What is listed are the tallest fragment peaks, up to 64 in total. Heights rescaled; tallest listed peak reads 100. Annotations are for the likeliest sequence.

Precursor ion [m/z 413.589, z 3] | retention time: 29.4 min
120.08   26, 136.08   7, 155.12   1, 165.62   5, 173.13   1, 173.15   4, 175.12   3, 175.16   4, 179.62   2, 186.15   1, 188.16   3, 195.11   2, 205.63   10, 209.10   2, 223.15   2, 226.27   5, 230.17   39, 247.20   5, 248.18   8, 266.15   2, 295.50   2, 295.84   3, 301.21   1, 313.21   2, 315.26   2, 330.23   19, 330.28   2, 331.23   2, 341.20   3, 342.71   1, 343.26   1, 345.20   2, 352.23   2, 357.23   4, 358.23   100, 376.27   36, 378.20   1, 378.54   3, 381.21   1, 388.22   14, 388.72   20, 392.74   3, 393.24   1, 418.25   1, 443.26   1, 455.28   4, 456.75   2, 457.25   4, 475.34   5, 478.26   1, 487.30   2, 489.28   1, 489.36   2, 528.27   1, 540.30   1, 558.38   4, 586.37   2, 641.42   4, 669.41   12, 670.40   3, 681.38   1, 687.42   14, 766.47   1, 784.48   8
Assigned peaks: y1 +K[TMT6plex] 376.27, y2 +L 489.36, y3 +S[Dehydrated] 558.38, y4 +E 687.42, y5 +P 784.48, y5++ 392.74, b1 +[TMT6plex]-Q 358.23, b2 +P 455.28, b4 +PE 681.38, y4-H2O 669.41, y4-NH3 670.40, y5-H2O 766.47, a1 330.23, PP internal 195.11, tag ion 230.17
Rank 1: [TMT6plex]-QPPES[Dehydrated]LK[TMT6plex] (0.85); else another sequence or form (0.15)
Modified residues: a TMT 6/10/11-plex tag on the N-terminus, dehydration on S5 and a TMT 6/10/11-plex tag on K7; Molecular formula: C51[13C]8H97N11[15N]2O15; Monoisotopic mass: 1237.7436 Da; Matched intensity: 57%; Bonds covered: 6 of 6; Protein match: NADH dehydrogenase [ubiquinone] iron-sulfur protein 3, mitochondrial (NDUFS3, O75489); Protein positions: 247-253; Neutral mass: 1237.745 Da; Order not shown by the fragments: none

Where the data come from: The sample was taken from Homo sapiens. The sample: strain: SaOS-2; material: osteosarcoma cells; tmt mix: MST4 overexpression and empty vector control, three replicates each. The proteins were cleaved with trypsin. The fragmentation method was HCD, and the measurements were made on Orbitrap Fusion.